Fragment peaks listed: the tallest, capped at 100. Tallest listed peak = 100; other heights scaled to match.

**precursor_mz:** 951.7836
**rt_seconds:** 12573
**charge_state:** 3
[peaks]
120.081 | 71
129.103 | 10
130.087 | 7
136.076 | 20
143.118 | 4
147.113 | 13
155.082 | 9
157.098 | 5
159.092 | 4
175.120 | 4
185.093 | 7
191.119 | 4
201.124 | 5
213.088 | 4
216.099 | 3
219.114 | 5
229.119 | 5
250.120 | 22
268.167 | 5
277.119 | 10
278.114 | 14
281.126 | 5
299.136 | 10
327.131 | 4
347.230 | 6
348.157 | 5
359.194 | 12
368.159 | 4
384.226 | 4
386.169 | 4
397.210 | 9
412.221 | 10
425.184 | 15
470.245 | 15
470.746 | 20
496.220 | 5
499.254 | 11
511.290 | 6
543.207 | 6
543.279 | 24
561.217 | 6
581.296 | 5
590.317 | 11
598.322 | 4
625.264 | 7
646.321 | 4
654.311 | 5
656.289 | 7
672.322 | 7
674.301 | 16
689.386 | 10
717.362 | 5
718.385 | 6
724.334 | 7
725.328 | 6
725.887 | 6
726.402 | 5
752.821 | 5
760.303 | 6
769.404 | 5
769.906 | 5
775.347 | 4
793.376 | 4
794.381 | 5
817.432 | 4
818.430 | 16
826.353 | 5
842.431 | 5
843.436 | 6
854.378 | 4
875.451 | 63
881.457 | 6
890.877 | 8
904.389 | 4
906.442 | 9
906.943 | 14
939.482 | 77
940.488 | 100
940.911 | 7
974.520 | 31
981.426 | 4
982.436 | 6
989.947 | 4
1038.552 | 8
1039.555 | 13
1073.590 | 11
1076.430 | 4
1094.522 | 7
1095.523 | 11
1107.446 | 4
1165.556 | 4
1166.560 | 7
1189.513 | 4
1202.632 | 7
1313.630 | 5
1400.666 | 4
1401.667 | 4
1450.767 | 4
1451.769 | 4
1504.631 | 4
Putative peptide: ETNTDITEDGIEDAFEVVGEVNETVK
Match probability: 0.99
PTMs: none; Calculated mass: 2852.3087 Da; Matched intensity: 30%; Cleavages seen: 14 of 25; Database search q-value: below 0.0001; Measured neutral mass: 2852.329 Da
Annotated peaks: 120.08 -> Imm-F, 129.10 -> y1-18, 130.09 -> y1-17, 147.11 -> y1, 213.09 -> b2-18, 327.13 -> b3-18, 347.23 -> y3, 348.16 -> int. AFE, 543.21 -> b5-18, 561.22 -> b5, 590.32 -> y5, 656.29 -> b6-18, 674.30 -> b6, 689.39 -> y6, 775.35 -> b7, 818.43 -> y7, 875.45 -> y8, 904.39 -> b8, 974.52 -> y9, 1073.59 -> y10, 1202.63 -> y11, 1504.63 -> b14

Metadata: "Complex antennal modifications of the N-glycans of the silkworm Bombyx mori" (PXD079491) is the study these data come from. Species: Bombyx mori. The sample: extract: HILIC glycopeptide enrichment, trypsin in-solution digest. The protease here was trypsin. Recorded with HCD fragmentation (instrument: Q Exactive HF).